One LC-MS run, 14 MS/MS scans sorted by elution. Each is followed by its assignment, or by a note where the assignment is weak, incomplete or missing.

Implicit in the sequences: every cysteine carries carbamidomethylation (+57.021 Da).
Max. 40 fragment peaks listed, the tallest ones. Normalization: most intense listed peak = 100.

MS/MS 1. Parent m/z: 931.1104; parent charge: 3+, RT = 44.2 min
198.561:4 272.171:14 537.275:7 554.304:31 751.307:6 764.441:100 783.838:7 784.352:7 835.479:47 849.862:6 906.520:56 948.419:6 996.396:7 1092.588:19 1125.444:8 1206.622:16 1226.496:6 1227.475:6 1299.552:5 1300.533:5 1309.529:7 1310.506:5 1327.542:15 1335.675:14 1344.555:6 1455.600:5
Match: SDNDRYSGTETTKENWAAPLPANPR selected as M+1
Reliability: very strong, 99%
Modifications: none
Formula: C118H180N36O43
Protein: RNA helicase (DPMN_135998, A0A9D4JDD9)
Species: Dreissena polymorpha
Order not shown by the fragments: S1-Y6, S7-T9, P19-L20, P21-N23, P24-R25
Marked peaks:
  272.17 y2+
  537.28 y5-NH3+
  554.30 y5+
  751.31 b6+
  764.44 y7+
  783.84 b14-H2O++
  835.48 y8+
  849.86 b15++
  906.52 y9+
  996.40 b9+
  1092.59 y10+
  1125.44 b10+
  1206.62 y11+
  1226.50 b11+
  1309.53 b12-H2O+
  1310.51 b12-NH3+
  1327.54 b12+
  1335.68 y12+

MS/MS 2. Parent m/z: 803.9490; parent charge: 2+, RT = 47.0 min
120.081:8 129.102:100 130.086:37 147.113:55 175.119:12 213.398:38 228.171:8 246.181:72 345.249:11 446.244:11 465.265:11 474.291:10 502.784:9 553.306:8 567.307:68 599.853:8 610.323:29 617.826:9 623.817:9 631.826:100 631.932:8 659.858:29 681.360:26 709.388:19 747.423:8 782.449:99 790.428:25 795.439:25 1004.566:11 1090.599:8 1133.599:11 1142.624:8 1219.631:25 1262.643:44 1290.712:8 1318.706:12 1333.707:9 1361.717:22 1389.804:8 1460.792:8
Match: K[+43.0058]HRPIDTLEEVVK
Reliability: strong, 85%
Modifications: carbamylation on K1
Formula: C70H119N21O22
Mass error: -0.3 ppm
Protein: Malic enzyme NAD-binding domain-containing protein (DPMN_050874, A0A9D4CIQ5)
Species: Dreissena polymorpha
Order not shown by the fragments: K1-R3, P4-D6
Marked peaks:
  129.10 y1-H2O+
  130.09 y1-NH3+
  147.11 y1+
  228.17 y2-H2O+
  246.18 y2+
  345.25 y3+
  446.24 b7++
  465.27 b3+
  474.29 y4+
  502.78 b8++
  567.31 b9++
  631.83 b10++
  681.36 b11++
  709.39 y12-H2O++
  790.43 b6+
  795.44 p-NH3++
  1004.57 b8+
  1133.60 b9+
  1142.62 y10+
  1262.64 b10+
  1361.72 b11+
  1460.79 b12+

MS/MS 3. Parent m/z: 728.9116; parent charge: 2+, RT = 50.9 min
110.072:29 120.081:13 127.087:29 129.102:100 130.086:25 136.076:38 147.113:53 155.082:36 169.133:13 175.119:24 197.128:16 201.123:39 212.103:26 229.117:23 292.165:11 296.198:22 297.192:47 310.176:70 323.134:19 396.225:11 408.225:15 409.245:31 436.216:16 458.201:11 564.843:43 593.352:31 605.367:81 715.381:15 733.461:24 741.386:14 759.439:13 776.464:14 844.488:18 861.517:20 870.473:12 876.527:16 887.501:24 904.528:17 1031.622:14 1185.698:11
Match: unknown

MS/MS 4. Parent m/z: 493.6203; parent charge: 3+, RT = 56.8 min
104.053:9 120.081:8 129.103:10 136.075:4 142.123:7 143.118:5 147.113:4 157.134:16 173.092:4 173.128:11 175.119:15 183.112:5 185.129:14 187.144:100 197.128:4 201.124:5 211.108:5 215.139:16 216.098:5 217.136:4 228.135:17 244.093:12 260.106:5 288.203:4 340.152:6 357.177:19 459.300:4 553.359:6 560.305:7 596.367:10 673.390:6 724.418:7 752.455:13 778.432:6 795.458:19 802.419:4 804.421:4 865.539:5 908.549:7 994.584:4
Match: TILNEIAQHK[+43.0058]IR
Reliability: strong, 90%
Modifications: carbamylation on K10
Formula: C64H111N21O19
Mass error: +1.7 ppm
Protein: Septin-7 (DPMN_193082, A0A9D3Y618)
Species: Dreissena polymorpha
Order not shown by the fragments: T1-I2, L3-E5
Marked peaks:
  157.13 IA-CO internal
  175.12 y1+
  185.13 IA internal
  187.14 a2+
  197.13 b2-H2O+
  215.14 b2+
  216.10 NE-CO internal
  228.14 LN internal
  244.09 NE internal
  288.20 y2+
  357.18 LNE internal
  459.30 y3+
  596.37 y4+
  724.42 y5+
  778.43 y6-NH3+
  795.46 y6+
  908.55 y7+

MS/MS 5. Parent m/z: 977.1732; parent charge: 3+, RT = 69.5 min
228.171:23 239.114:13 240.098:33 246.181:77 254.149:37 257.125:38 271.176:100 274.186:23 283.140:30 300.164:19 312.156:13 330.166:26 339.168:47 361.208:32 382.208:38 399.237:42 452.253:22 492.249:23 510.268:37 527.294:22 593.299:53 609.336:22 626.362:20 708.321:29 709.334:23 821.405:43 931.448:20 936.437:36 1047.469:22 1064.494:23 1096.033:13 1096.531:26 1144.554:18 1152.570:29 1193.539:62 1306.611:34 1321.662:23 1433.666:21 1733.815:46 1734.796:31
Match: VK[+43.0058]QQVISEIKGNQQLEQDLDTMDVK
Reliability: strong, 90%
Modifications: carbamylation on K2
Formula: C123H209N35O45S
Mass error: +3.9 ppm
Protein: Ras GTPase-activating-like protein IQGAP1 (DPMN_106592, A0A9D4K591)
Species: Dreissena polymorpha
Order not shown by the fragments: V1-K2, S7-I9, G11-Q14, V24-K25
Marked peaks:
  228.17 y2-H2O+
  246.18 y2+
  254.15 b2-NH3+
  257.13 QQ internal
  271.18 b2+
  300.16 K[+43.0058]Q internal
  312.16 ISE-H2O internal
  330.17 ISE internal
  361.21 y3+
  382.21 b3-NH3+
  399.24 b3+
  492.25 y4+
  510.27 b4-NH3+
  527.29 b4+
  593.30 y5+
  609.34 b5-NH3+
  626.36 b5+
  708.32 y6+
  709.33 y12-NH3++
  821.41 y7+
  931.45 y16++
  936.44 y8+
  1047.47 y9-NH3+
  1064.49 y9+
  1096.03 y19++
  1096.53 y19++ isotope
  1152.57 y20++
  1193.54 y10+
  1306.61 y11+
  1321.66 y23-NH3++
  1733.82 y15+

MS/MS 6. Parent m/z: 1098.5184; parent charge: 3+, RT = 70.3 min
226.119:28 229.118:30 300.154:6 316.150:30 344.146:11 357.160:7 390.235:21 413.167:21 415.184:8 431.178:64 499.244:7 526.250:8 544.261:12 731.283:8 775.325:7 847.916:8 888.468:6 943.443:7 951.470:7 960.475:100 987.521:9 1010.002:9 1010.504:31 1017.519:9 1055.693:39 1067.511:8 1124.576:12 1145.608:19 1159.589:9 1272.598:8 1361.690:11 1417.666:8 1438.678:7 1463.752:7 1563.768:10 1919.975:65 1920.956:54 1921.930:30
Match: SDLDLSDNDALDVPQMTTTDKENAEALTAAK selected as M+1
Reliability: strong, 85%
Modifications: none
Formula: C135H222N36O57S
Protein: EGF-like domain-containing protein (DPMN_003895, A0A9D4MP67)
Species: Dreissena polymorpha
Order not shown by the fragments: S1-L3, S6-D9, A10-L11, P14-Q15, T19-D20, N23-L27, T28-K31
Marked peaks:
  226.12 PQ internal
  229.12 DL internal
  300.15 DAL internal
  316.15 b3+
  344.15 DLD internal
  357.16 PQM internal
  390.24 y4+
  413.17 b4-H2O+
  415.18 DALD internal
  431.18 b4+
  526.25 b5-H2O+
  544.26 b5+
  847.92 y16++
  888.47 y9+
  951.47 y18-H2O++
  960.48 y18++
  1010.00 y19++
  1010.50 y19++ isotope
  1017.52 y10+
  1067.51 y20++
  1145.61 y11+
  1159.59 y22++
  1361.69 y13+
  1563.77 y15+

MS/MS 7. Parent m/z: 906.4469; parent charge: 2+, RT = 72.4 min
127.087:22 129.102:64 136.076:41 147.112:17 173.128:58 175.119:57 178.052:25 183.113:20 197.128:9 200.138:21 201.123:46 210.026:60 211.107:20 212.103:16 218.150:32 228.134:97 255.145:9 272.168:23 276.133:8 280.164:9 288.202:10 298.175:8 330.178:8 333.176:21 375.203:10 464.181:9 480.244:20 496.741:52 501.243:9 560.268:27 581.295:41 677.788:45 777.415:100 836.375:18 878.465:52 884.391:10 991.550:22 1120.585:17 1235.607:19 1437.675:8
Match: LNFSNDEITPVTFDAK selected as M+1
Reliability: strong, 85%
Lower-ranked matches: LNFSN[+0.9840]DEITPVTFDAK - very weak, 15%
Modifications: none
Formula: C81H123N19O28
Protein: non-specific serine/threonine protein kinase (DPMN_089414, A0A9D4KVX2)
Species: Dreissena polymorpha
Order not shown by the fragments: L1-N2, S4-N5, P10-V11
Marked peaks, assuming the first:
  129.10 y1-H2O+
  147.11 y1+
  197.13 PV internal
  200.14 a2+
  201.12 y2-NH3+
  211.11 b2-NH3+
  218.15 y2+
  228.13 b2+
  280.16 TPV-H2O internal
  298.18 TPV internal
  333.18 y3+
  375.20 b3+
  464.18 FSND internal
  480.24 y4+
  560.27 PVTFD internal
  581.30 y5+
  777.42 y7+
  878.47 y8+
  991.55 y9+
  1120.59 y10+
  1235.61 y11+

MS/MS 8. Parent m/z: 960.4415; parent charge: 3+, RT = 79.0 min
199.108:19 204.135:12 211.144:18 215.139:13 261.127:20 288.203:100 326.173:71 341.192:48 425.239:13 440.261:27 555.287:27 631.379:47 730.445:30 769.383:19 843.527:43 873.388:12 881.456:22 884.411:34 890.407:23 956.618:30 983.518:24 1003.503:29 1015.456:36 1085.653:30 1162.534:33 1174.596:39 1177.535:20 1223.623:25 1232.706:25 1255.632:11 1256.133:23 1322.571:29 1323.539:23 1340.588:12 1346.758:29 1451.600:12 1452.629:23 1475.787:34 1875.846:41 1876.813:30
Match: LM[+15.9949]SANTQQIPLDVECFMDDVDVHGK selected as M+1
Reliability: very strong, 99%
Modifications: oxidation on M2
Formula: C121H192N32O43S3
Protein: Uncharacterized protein (DPMN_113168, A0A9D4KHY8)
Species: Dreissena polymorpha
Order not shown by the fragments: L1-M2, S3-Q8, P10-V13, D19-V20, G24-K25
Marked peaks:
  204.14 y2+
  261.13 b2+
  326.17 PLD internal
  341.19 y3+
  425.24 PLDV internal
  440.26 y4+
  555.29 y5+
  769.38 y7+
  873.39 b8-NH3+
  884.41 y8+
  890.41 b8+
  1003.50 b9+
  1015.46 y9+
  1162.53 y10+
  1322.57 y11+
  1451.60 y12+
  1875.85 y16+

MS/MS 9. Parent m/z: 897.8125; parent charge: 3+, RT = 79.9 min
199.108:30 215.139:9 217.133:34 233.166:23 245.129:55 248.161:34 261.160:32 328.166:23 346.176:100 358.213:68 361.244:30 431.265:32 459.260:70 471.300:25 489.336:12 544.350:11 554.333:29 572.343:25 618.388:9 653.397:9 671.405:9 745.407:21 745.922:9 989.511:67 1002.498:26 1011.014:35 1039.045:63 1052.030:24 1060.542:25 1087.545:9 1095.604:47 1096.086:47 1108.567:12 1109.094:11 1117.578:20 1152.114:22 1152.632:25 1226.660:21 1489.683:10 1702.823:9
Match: none found

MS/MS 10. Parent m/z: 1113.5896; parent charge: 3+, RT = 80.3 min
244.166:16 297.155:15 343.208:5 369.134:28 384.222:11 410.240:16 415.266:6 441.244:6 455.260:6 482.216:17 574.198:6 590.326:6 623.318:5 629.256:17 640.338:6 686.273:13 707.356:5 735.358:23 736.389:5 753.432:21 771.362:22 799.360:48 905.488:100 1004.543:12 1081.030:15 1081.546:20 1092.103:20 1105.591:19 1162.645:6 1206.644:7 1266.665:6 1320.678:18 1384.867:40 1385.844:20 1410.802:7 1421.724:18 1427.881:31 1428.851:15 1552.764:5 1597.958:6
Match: ALQAAGQIPQAIPMPTTNITNTTVPFAGSAISR selected as M+1
Reliability: moderate, 70%
Lower-ranked matches: ALQAAGQIPQAIPMPTTN[+0.9840]ITNTTVPFAGSAISR - very weak, 20%
Protein: Splicing factor U2AF subunit (DPMN_024274, A0A9D4RC58)
Species: Dreissena polymorpha
Marked peaks, assuming the first:
  297.16 PQA internal
  384.22 b4+
  410.24 IPQA internal
  455.26 b5+
  590.33 y6+
  623.32 b7-NH3+
  640.34 b7+
  736.39 b8-NH3+
  753.43 b8+
  905.49 y9+
  1004.54 y10+
  1105.59 y11+
  1162.65 b12+
  1206.64 y12+
  1320.68 y13+
  1421.72 y14+

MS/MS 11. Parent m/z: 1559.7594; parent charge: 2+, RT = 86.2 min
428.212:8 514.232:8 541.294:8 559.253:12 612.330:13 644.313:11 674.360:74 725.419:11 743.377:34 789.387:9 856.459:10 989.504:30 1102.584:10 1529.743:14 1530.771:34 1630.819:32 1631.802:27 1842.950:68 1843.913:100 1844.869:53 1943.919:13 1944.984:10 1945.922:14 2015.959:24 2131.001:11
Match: MGAEAVLALMDATPDTPACVISLDGNQTVR selected as M+2
Reliability: strong, 90%
Modifications: only the fixed ones
Formula: C130H218N36O46S3
Protein: ATP-dependent 6-phosphofructokinase (DPMN_022614, A0A9D4NMT4)
Species: Dreissena polymorpha
Order not shown by the fragments: M1-V6, L7-A8, M10-A12, T13-D15, T16-V20, S22-L23, G25-R30
Marked peaks:
  559.25 b6+
  674.36 y6+
  743.38 b8+
  789.39 y7+
  856.46 b9+
  989.50 y9+
  1102.58 y10+
  1630.82 y15+
  1943.92 y18+

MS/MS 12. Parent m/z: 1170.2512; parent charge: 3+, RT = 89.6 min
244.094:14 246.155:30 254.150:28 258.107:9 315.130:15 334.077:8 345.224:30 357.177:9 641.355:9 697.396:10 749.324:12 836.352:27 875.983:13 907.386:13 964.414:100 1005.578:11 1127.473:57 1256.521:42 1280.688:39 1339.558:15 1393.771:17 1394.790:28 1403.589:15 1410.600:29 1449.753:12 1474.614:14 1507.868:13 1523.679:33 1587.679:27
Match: ILGVHFIGSVAGELINEAVLAM[+15.9949]EYGASCEDVAR selected as M+2
Reliability: strong, 85%
Lower-ranked matches: ILGVHFIGSVAGELIN[+0.9840]EAVLAM[+15.9949]EYGASCEDVAR selected as M+1 - very weak, 5%
Modifications: oxidation on M22
Formula: C153H244N40O50S2
Protein: Dihydrolipoyl dehydrogenase (DPMN_117738, A0A9D4GJK4)
Species: Dreissena polymorpha
Order not shown by the fragments: I1-E13, I15-V19, L20-M22, C28-D30, A32-R33
Marked peaks, assuming the first:
  244.09 NE internal
  246.16 y2+
  258.11 AGE internal
  315.13 NEA internal
  345.22 y3+
  357.18 INE internal
  697.40 b14++
  749.32 y6+
  836.35 y7+
  907.39 y8+
  964.41 y9+
  1005.58 b10-H2O+
  1127.47 y10+
  1256.52 y11+
  1280.69 b13+
  1339.56 y12-CH4SO+
  1393.77 b14+
  1410.60 y13-CH4SO+
  1523.68 y14-CH4SO+
  1587.68 y14+

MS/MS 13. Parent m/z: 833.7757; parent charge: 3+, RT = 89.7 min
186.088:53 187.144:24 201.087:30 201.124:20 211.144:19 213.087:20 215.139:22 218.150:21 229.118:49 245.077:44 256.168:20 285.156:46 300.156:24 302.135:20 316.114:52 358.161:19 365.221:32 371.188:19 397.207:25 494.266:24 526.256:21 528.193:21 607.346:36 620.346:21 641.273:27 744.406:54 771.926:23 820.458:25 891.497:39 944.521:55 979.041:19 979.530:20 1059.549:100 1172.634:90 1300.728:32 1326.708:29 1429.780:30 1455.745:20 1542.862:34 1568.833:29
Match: none found

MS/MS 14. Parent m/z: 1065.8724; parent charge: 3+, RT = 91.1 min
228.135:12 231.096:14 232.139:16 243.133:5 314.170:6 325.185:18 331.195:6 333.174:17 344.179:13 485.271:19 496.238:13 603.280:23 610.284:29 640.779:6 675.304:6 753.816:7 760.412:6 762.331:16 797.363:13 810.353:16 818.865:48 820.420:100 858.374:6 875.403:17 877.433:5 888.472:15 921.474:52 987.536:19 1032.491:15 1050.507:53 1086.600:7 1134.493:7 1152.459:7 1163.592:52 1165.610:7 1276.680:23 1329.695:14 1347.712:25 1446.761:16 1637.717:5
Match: AELK[+43.0058]CETSGNFENLLVALLETPINYDAK
Reliability: strong, 90%
Modifications: carbamylation on K4
Formula: C140H223N35O48S
Mass error: +4.6 ppm
Order not shown by the fragments: A1-L3, C5-T7, S8-F11, E12-N13, P22-I23, D26-K28
Marked peaks:
  228.14 NL internal
  231.10 ET internal
  243.13 EL internal
  314.17 b3+
  325.19 PIN internal
  333.17 y3+
  344.18 LET internal
  485.27 b4+
  496.24 y4+
  603.28 PINYD internal
  610.28 y5+
  640.78 b11++
  753.82 b13-NH3++
  762.33 b13++
  810.35 b14-NH3++
  818.87 b14++
  820.42 y7+
  858.37 b7-NH3+
  875.40 b7+
  921.47 y8+
  1032.49 y9-H2O+
  1050.51 y9+
  1163.59 y10+
  1276.68 y11+
  1329.70 y12-H2O+
  1347.71 y12+
  1446.76 y13+

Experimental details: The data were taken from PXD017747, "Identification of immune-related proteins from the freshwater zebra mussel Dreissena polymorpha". The material is from Dreissena polymorpha. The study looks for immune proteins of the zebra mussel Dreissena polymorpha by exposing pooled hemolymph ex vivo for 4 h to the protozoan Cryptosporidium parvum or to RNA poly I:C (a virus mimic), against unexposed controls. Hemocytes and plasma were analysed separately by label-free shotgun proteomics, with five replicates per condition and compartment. Proteins were proteolysed with trypsin. Measured on Q Exactive HF.